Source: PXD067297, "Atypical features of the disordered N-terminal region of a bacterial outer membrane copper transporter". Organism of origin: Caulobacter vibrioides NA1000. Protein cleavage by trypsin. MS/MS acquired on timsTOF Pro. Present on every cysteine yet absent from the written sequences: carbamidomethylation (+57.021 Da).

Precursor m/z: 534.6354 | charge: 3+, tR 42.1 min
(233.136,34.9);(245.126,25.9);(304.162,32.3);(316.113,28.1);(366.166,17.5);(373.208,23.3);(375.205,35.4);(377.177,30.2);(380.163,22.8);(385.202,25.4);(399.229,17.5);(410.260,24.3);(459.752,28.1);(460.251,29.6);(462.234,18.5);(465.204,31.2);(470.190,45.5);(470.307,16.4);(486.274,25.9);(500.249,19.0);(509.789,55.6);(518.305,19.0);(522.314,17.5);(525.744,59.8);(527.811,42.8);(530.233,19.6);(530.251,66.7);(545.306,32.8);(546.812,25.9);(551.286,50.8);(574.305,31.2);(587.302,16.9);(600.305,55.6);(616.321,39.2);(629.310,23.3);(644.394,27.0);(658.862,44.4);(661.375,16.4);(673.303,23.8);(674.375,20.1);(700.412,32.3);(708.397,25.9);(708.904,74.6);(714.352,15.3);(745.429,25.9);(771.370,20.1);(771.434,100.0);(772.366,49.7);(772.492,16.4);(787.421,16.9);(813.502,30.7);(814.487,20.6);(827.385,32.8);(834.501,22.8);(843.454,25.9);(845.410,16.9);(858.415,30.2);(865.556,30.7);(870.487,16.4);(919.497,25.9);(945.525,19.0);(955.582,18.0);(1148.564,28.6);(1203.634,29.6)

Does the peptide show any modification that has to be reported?
No, nothing to report.

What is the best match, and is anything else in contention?
SVVLDAVFLKPEER
Conf.: 99%
Alternatives: none

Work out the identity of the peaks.
- y2+, 304.162
- y7++, 459.752
- y7++ isotope, 460.251
- y4+, 530.251
- y11++, 658.862
- y12++, 708.397
- y6+, 771.434
- y10+, 1203.634

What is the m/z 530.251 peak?
The peak at m/z 530.251 is y4+: the last 4 residues (PEER), charge 1+.

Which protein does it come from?
Gluconate kinase (CCNA_00968, A0A0H3C6T3), residues 407 to 420.